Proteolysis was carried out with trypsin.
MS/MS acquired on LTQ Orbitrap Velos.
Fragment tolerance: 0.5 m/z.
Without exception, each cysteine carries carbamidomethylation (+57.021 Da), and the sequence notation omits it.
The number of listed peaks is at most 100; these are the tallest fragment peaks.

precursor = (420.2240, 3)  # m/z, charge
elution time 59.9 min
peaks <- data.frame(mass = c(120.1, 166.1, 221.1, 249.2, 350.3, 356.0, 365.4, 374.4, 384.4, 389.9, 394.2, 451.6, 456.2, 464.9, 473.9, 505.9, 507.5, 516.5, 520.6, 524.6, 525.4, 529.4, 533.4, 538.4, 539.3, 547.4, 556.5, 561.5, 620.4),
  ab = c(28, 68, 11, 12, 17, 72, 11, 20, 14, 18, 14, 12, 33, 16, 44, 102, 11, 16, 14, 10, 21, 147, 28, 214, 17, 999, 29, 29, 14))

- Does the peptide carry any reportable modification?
  The answer is no.

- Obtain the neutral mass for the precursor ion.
  Subtract 1.00728 from the m/z and multiply the result by 3: 1257.650 Da.

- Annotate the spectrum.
  166.1 y1
505.9 y8²⁺
556.5 y9²⁺
473.9 b8²⁺
547.4 b9²⁺
538.4 b9-H2O²⁺

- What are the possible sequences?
  - FTTKRPNTFF 99%

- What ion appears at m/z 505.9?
  m/z 505.9 is identified as y8²⁺, representing the last 8 residues (TKRPNTFF), charge 2+.

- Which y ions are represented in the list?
  y1, y8 and y9.